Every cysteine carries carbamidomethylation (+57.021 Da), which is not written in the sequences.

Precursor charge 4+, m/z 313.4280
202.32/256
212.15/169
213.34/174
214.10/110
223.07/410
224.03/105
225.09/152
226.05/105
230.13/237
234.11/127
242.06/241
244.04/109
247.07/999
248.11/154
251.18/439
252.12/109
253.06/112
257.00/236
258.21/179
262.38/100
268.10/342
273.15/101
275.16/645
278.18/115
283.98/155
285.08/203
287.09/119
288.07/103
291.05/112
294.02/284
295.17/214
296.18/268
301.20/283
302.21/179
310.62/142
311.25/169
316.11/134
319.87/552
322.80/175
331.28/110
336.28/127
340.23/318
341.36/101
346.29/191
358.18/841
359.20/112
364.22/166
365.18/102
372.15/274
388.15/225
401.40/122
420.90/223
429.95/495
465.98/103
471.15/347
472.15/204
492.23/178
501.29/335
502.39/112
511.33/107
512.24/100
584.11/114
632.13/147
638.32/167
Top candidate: TQYGYHIIKK
Certainty: 0.99
Calculated monoisotopic mass: 1249.6819 Da
Precursor mass error: +0.8 ppm
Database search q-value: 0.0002
Species: Bacillus subtilis
Assigned peaks: 230.13 b2; 251.18 y4(2+); 268.10 y6(3+); 275.16 y2; 319.87 y5(2+); 388.15 y3; 401.40 y6(2+); 429.95 y7(2+); 501.29 y4; 502.39 y4 iso1; 511.33 y8(2+); 638.32 y5

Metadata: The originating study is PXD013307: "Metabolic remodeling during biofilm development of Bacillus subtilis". The biological material was derived from Bacillus subtilis subsp. subtilis NCIB 3610 = ATCC 6051 = DSM 10. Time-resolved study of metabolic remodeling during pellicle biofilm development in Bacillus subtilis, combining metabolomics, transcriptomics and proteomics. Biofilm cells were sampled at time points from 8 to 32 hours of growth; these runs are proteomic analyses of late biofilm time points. The sample: strain: NCIB 3610; material: pellicle biofilm cells; time: 28 h. Digested with trypsin. Fragmented using HCD. Expect fragment mass errors of up to 0.5 m/z.